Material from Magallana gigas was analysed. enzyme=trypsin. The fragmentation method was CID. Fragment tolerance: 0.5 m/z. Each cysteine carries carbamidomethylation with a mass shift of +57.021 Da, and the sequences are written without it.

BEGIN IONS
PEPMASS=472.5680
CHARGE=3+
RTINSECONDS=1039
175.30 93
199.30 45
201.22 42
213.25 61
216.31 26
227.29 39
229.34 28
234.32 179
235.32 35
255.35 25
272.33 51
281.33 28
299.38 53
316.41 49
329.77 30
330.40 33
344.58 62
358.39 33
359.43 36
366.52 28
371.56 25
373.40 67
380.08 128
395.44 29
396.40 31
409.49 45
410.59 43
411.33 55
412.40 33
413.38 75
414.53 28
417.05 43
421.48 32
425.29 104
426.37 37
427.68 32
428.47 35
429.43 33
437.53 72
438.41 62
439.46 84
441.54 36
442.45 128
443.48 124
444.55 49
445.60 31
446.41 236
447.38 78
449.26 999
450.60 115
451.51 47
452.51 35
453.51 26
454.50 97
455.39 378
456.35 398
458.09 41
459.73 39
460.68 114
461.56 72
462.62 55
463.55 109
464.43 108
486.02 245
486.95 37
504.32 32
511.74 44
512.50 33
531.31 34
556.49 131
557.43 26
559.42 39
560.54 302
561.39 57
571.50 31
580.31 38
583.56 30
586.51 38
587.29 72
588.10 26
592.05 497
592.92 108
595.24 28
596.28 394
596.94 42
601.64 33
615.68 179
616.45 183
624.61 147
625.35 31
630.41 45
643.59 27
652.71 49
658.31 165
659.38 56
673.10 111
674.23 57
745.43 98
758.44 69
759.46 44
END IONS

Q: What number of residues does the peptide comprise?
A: A total of 13 residues.

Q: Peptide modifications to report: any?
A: Negative.

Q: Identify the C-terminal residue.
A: Lysine (K)

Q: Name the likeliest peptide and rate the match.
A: APQPHVQPDPDSK (very high, 99%)

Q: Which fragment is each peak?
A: 449.26 is y12(3+), 592.05 is b11(2+), 560.54 is y10(2+), 486.02 is b9(2+), 446.41 is y4, 234.32 is y2, 658.31 is y6, 624.61 is y11(2+), 380.08 is b7(2+), 673.10 is y12(2+), 175.30 is y3(2+), 447.38 is y4 isotope, 758.44 is b7, 659.38 is y6 isotope, 630.41 is b6, 759.46 is b7 isotope, 531.31 is b5

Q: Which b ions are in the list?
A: b5, b6, b7, b9 and b11.

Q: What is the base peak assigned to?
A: m/z 449.26 corresponds to y12(3+), i.e. the last 12 residues (PQPHVQPDPDSK), charge 3+.

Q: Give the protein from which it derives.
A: Neural proliferation differentiation and control protein 1 (A0A8W8KVE8), residues 103 to 115 (shared; other genes: 1).